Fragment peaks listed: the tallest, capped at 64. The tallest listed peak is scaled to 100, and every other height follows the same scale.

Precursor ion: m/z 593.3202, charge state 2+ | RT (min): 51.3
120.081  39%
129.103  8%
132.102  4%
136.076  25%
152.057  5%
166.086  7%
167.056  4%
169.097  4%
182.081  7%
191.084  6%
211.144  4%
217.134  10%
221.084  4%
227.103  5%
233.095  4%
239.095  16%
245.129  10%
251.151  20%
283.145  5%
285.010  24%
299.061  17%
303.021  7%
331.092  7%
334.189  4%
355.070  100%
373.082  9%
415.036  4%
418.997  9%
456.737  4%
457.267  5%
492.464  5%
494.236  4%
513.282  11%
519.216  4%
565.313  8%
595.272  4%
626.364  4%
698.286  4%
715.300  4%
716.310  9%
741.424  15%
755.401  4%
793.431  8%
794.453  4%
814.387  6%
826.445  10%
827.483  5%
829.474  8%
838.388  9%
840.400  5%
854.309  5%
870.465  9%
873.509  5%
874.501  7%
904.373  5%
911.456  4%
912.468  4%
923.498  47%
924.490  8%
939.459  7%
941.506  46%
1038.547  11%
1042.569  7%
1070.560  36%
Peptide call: FPAEIRNLEP
Estimated confidence: 0.99
Modifications: none
Molecular formula: C54H84N14O16
Calculated monoisotopic mass: 1184.6190 Da
Precursor mass error: +5.8 ppm
Bond coverage: 6 of 9
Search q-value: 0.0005
Order not fixed by the main ion series: I5-L8
Marked peaks: 741.424 (y6); 870.465 (y7); 1038.547 (y9); 245.129 (b2); 941.506 (b8); 1070.560 (b9); 227.103 (y2-18); 923.498 (b8-18); 924.490 (b8-17); 217.134 (a2); 1042.569 (a9); 120.081 (F immonium)

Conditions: The material is from Homo sapiens. Sample details: strain: C1R.B*35:01; material: B-lymphoblastoid cells; genotype: transfected with HLA-B*35:01; treatment: uninfected; extract: HLA class I peptides immunopurified with W6/32 antibody; fraction: pool 2. The peptides under study were measured in the absence of a protease digestion step. Acquired on Q Exactive.